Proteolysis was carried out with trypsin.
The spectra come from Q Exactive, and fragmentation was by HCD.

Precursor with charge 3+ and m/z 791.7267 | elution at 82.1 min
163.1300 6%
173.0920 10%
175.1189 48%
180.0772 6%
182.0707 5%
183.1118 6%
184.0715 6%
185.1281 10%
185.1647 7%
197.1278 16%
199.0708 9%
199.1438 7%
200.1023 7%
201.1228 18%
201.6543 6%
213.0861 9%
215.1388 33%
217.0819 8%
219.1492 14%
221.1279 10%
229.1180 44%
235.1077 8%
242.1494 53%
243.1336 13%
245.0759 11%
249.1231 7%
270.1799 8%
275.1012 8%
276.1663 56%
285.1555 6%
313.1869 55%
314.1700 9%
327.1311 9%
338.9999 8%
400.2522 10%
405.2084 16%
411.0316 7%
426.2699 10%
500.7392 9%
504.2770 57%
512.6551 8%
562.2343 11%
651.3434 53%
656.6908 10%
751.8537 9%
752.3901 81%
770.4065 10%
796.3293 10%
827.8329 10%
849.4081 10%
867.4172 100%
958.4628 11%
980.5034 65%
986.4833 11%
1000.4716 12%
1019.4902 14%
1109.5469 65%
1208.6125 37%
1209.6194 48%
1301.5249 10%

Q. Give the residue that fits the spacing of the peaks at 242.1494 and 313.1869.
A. The peaks are 71.0375 apart, matching alanine (A) with residue mass 71.0371.

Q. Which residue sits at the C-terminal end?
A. The residue is arginine (R).

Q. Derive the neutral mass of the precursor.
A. Evaluating 3 × (m/z − 1.00728) gives 2372.158 Da.

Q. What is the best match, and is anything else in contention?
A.
1. IQALFDENSFVEIDTFVETR	very high, 99%

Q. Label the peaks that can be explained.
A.
ion	m/z
y1+	175.1189
int AL	185.1281
int DT-H2O	199.0708
int QA	200.1023
int VE-CO	201.1228
int EI-CO	215.1388
int DT	217.0819
int TF-CO	221.1279
int VE	229.1180
int SF	235.1077
b2+	242.1494
int EI	243.1336
int DE	245.0759
int TF	249.1231
y2+	276.1663
b3+	313.1869
y3+	405.2084
b4+	426.2699
y4+	504.2770
y5+	651.3434
y6+	752.3901
y7-H2O+	849.4081
y7+	867.4172
y8+	980.5034
b9-H2O+	1000.4716
y9+	1109.5469
y10+	1208.6125
y10+ isotope	1209.6194